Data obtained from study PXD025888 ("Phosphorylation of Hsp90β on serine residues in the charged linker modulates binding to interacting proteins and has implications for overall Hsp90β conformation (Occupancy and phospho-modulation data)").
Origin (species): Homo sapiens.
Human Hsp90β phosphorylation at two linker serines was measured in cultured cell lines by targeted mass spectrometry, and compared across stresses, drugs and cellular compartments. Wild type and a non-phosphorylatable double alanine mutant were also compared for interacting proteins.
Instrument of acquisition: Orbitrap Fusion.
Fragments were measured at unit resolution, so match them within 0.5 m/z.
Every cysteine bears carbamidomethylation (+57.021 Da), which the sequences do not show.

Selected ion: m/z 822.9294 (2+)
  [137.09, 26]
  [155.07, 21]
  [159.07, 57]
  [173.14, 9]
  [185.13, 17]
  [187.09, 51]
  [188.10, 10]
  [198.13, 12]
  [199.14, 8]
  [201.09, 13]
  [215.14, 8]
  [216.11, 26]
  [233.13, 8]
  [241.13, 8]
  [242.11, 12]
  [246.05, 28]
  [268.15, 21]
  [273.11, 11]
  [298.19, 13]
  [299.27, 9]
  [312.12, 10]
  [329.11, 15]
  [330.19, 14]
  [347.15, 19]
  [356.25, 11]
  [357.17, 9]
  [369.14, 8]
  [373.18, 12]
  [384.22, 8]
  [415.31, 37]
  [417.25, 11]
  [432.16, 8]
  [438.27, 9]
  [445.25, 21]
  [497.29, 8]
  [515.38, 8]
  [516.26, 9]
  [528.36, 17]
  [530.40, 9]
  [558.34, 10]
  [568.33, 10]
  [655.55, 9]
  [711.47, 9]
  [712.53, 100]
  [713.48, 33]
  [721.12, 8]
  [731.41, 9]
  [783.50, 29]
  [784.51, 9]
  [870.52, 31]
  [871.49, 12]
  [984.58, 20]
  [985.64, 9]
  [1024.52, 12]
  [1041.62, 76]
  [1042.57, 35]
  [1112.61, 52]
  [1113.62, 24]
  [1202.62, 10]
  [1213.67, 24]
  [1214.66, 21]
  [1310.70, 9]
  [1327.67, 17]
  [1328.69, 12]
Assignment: SVMNTAGNSAPSLFLK[Label:13C(6)15N(2)]
Certainty: near certain, 99%
Elemental formula: C65[13C]6H117N17[15N]2O23S | Monoisotopic mass: 1643.8432 Da | Intensity explained: 65% | Bonds covered: 13 of 15 | From protein: CCR4-NOT transcription complex subunit 10 (CNOT10, Q9H9A5) | Position in protein: 241-256 | Species: Homo sapiens | Neutral mass: 1643.844 Da | Residues the ladder does not order: S1-V2, P11-S12
Identified fragments:
137.09 y1-H2O
155.07 y1
159.07 a2
187.09 b2
268.15 y2
415.31 y3
432.16 b4
516.26 b5-NH3
528.36 y4
712.53 y6
713.48 y6 13C
783.50 y7
784.51 y7 13C
870.52 y8
871.49 y8 13C
984.58 y9
985.64 y9 13C
1024.52 y10-NH3
1041.62 y10
1042.57 y10 13C
1112.61 y11
1113.62 y11 13C
1202.62 a13
1213.67 y12
1214.66 y12 13C
1310.70 y13-NH3
1327.67 y13
1328.69 y13 13C